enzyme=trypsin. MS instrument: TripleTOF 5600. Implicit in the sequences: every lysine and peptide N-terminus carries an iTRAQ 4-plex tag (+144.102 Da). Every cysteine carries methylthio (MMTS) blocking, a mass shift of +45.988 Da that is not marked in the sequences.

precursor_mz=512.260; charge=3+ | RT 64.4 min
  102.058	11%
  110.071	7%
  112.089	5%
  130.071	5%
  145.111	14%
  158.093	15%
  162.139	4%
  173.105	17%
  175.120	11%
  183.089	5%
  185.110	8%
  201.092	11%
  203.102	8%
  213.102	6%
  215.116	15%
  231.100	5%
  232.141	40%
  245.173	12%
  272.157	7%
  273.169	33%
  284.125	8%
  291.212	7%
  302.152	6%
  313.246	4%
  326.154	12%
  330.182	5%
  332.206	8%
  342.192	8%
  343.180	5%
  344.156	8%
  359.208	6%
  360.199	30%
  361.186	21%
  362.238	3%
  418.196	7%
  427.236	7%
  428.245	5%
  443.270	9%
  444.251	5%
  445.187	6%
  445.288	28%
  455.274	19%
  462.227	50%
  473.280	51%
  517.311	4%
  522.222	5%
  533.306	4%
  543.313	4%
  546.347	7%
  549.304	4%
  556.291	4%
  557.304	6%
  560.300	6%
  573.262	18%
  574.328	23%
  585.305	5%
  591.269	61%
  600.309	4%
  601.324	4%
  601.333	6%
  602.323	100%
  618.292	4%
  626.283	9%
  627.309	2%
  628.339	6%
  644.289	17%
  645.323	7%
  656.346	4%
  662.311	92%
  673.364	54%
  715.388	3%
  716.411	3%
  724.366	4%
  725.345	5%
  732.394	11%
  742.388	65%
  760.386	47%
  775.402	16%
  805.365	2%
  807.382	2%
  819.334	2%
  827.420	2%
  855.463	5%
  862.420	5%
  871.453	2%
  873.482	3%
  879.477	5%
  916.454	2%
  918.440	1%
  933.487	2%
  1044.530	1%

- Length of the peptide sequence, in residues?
  Residue count: 13.

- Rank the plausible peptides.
  QSLEASLAETEGR (almost certain)

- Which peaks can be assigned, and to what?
  158.093 is y(1)-NH3, 175.120 is y(1), 215.116 is y(2)-NH3, 232.141 is y(2), 245.173 is a(1), 273.169 is b(1), 332.206 is a(2), 342.192 is b(2)-H2O, 343.180 is b(2)-NH3, 344.156 is y(3)-NH3, 360.199 is b(2), 361.186 is y(3), 445.288 is a(3), 455.274 is b(3)-H2O, 462.227 is y(4), 473.280 is b(3), 573.262 is y(5)-H2O, 574.328 is a(4), 585.305 is b(4)-NH3, 591.269 is y(5), 602.323 is b(4), 644.289 is y(6)-H2O, 656.346 is b(5)-NH3, 662.311 is y(6), 673.364 is b(5), 742.388 is b(6)-H2O, 760.386 is b(6), 775.402 is y(7), 855.463 is b(7)-H2O, 862.420 is y(8), 873.482 is b(7), 916.454 is y(9)-NH3

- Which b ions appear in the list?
  b1, b2, b3, b4, b5, b6 and b7.